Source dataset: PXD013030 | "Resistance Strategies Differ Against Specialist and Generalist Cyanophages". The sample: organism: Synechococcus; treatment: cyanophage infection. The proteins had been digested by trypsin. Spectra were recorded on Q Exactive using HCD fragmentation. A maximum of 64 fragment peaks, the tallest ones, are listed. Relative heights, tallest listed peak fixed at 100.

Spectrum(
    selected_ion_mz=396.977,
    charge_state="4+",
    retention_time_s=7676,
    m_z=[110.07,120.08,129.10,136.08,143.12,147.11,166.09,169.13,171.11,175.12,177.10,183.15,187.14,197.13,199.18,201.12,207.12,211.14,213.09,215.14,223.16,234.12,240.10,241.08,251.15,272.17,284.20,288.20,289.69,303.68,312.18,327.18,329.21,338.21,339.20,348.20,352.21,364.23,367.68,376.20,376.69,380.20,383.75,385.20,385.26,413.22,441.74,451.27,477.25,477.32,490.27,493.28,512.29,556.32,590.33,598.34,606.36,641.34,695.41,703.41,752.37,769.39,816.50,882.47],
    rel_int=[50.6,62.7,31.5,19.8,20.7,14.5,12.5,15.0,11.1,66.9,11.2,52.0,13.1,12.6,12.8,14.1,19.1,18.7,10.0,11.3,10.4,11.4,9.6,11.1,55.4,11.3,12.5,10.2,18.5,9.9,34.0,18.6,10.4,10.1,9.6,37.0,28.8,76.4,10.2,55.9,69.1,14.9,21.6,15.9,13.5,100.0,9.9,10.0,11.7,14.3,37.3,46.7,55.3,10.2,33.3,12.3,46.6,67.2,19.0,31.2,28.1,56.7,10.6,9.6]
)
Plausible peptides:
* ILHLEPIQEVTHR | 0.98
Theoretical neutral mass: 1583.8784 Da
Backbone bonds with an ion: 10 of 12
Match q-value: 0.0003
Neutral mass: 1583.879 Da
Cleavage: one end was not made by the enzyme
Order not fixed by the main ion series: I1-H3
Explained peaks: immonium H (110.07), y1 (175.12), PI-28 internal (183.15), a2 (199.18), VT internal (201.12), y3^2 (207.12), PI internal (211.14), LH-28 internal (223.16), LH internal (251.15), b5^2 (303.68), y2 (312.18), y8^3 (327.18), PIQ internal (339.20), b6^2 (352.21), b3 (364.23), y6-18^2 (376.20), y6-17^2 (376.69), HLE internal (380.20), y6^2 (385.20), y3 (413.22), y7^2 (441.74), HLEP internal (477.25), b4 (477.32), y8^2 (490.27), LHLE internal (493.28), y4 (512.29), b5 (606.36), y5 (641.34), b6 (703.41), y6-17 (752.37), y6 (769.39), b7 (816.50)